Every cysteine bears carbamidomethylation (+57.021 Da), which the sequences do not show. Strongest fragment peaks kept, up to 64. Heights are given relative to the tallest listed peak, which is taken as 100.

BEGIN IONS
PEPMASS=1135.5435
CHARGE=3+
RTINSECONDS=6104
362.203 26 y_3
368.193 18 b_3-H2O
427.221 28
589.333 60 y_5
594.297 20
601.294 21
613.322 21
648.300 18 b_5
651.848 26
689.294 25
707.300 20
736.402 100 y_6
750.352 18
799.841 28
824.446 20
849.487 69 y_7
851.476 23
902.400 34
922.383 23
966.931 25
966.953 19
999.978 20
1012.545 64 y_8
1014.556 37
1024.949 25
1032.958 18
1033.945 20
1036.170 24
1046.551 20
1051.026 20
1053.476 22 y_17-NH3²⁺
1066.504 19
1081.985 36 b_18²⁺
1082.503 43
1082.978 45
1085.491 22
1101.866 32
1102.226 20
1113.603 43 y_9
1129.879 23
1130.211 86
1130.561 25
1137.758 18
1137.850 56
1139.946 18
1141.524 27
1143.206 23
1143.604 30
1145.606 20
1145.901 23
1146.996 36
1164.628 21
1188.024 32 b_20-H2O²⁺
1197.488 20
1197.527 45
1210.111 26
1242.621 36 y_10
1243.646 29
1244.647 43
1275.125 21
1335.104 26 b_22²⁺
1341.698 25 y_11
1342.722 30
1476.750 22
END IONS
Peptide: KEQDFTSPDAYNDYLEM[Oxidation]VETYIFNLTNK (90%)
Formula: C152H222N34O53S | Monoisotopic mass: 3403.5442 Da | Mass error: +18.9 ppm | Explained intensity: 30% | Bond coverage: 9 of 27 | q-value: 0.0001 | Neutral mass: 3403.609 Da

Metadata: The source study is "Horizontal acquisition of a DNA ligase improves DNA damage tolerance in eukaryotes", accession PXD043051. Organism: Adineta vaga. The sample: material: whole animal soluble protein extract. The peptides come from proteins digested with trypsin. Recorded on timsTOF Pro.